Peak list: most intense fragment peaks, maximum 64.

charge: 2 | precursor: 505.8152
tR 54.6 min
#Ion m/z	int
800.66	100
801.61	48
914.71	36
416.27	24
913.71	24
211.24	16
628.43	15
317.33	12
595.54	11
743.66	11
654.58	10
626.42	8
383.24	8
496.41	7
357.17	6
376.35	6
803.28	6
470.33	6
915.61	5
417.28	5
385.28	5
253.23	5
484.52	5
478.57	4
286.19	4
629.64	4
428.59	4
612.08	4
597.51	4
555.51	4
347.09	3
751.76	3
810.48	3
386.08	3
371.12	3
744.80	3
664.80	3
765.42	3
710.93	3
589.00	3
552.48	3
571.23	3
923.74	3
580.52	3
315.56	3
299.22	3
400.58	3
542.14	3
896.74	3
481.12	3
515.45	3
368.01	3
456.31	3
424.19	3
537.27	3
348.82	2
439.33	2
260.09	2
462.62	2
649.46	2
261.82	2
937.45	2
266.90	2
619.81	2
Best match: PIGDLVVGLK
Probability correct: 99%
Alternative assignments: none close
Mods: none
Chemical formula: C47H83N11O13
Bond coverage: 7 of 9
Precursor neutral mass: 1009.616 Da
Residues whose order the peaks leave open: G8-K10
Marked peaks: 211.24: b2, 317.33: y3, 383.24: b4, 416.27: y4, 417.28: y4+i, 496.41: b5, 515.45: y5, 595.54: b6, 628.43: y6, 743.66: y7, 744.80: y7+i, 800.66: y8, 801.61: y8+i, 913.71: y9

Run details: Organism: Arabidopsis thaliana. Conditions of this sample: genotype: DCS4 overexpression (Flag tag); treatment: immunoprecipitation bait DCS4 (Flag tag). Cleavage enzyme: trypsin. The peptide ions were fragmented by HCD; the mass spectrometer was Orbitrap Fusion. Low-resolution MS/MS; allow 0.5 m/z on fragment masses.